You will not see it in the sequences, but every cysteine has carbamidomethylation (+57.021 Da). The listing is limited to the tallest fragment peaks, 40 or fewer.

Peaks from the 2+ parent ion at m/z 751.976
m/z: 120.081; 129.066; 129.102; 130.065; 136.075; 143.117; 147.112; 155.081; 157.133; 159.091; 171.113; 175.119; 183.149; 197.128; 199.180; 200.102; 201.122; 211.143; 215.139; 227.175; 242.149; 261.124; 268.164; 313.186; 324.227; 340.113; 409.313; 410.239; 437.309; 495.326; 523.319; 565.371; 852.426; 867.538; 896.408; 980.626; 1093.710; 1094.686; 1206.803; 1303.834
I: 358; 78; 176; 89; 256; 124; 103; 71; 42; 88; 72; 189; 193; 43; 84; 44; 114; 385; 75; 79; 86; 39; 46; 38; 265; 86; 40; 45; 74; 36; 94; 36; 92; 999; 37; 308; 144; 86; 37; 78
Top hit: GAAPLLLPLLALGAGR, 0.90
PTMs: none | Calculated mass: 1501.9344 Da | Matched intensity: 48% | Cleavages seen: 7 of 15 | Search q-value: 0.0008 | Specificity: one end was not made by the enzyme | Order taken from the database: G1-A2, P8-G15
Peak annotations: 867.538 = y9, 980.626 = y10, 324.227 = internal PLL, 175.119 = y1, 1093.710 = y11, 523.319 = b6, 242.149 = internal ALG, 129.066 = b2, 1303.834 = y13, 437.309 = internal PLLL, 410.239 = b5, 200.102 = b3, 313.186 = internal ALGA, 1206.803 = y12, 495.326 = a6, 565.371 = internal PLLALG

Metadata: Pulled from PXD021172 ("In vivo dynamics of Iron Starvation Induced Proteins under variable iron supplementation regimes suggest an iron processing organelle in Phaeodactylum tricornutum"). Taxon: Phaeodactylum tricornutum. Sample details: material: cells. The protein sample was treated with trypsin for digestion. These spectra were measured on Q Exactive Plus.